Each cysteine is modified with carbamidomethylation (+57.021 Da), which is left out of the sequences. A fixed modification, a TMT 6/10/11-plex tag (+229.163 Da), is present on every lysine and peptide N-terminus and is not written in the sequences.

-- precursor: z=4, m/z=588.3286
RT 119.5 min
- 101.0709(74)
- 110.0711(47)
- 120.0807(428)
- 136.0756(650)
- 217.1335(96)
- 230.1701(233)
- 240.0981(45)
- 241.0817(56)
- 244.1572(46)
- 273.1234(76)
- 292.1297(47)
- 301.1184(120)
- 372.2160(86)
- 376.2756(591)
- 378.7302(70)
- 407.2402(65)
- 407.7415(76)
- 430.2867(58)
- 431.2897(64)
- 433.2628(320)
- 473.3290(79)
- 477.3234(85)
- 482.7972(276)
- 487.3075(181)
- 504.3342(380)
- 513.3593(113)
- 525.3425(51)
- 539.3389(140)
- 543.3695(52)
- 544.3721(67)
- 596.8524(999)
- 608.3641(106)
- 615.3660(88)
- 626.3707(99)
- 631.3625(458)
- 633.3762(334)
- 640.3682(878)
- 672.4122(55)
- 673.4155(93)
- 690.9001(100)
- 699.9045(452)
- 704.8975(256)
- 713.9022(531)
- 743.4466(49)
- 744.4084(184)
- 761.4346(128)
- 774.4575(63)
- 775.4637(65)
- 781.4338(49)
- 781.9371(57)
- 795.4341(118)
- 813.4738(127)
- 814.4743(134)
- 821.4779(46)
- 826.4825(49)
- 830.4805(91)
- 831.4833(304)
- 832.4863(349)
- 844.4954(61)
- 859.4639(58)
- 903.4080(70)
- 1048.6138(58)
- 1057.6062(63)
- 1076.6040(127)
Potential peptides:
#1 YKDVIDSFYQEQK, probability 99%
Mods: only the fixed ones | Molecular formula: C100[13C]12H171N20[15N]3O31 | Bond coverage: 10 of 12 | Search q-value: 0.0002 | Protein match: Long-chain-fatty-acid--CoA ligase ACSBG1 (ACSBG1, A0ABI7Z3X1) | Residues: 779-791 | Stretches of unproven order: Y1-D3
Fragment annotation: 596.8524: b6²⁺ | 640.3682: b7²⁺ | 136.0756: imm Y | 376.2756: y1 | 713.9022: b8²⁺ | 631.3625: b7-H2O²⁺ | 120.0807: imm F | 504.3342: y2 | 633.3762: y3 | 433.2628: b3²⁺ | 482.7972: b4²⁺ | 704.8975: b8-H2O²⁺ | 230.1701: whole tag | 744.4084: y4-NH3 | 487.3075: y2-NH3 | 539.3389: b5²⁺ | 761.4346: y4 | 795.4341: b9²⁺ | 615.3660: y3-H2O | 372.2160: y4-H2O²⁺ | 101.0709: imm Q | 859.4639: b10²⁺ | 292.1297: int. YQ | 244.1572: y2-NH3²⁺

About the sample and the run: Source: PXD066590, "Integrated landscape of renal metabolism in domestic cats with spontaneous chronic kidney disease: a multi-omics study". Species: Felis catus. Sample conditions: material: kidney medulla. Enzymatic digestion was performed using trypsin. MS/MS acquired on Orbitrap Fusion Lumos.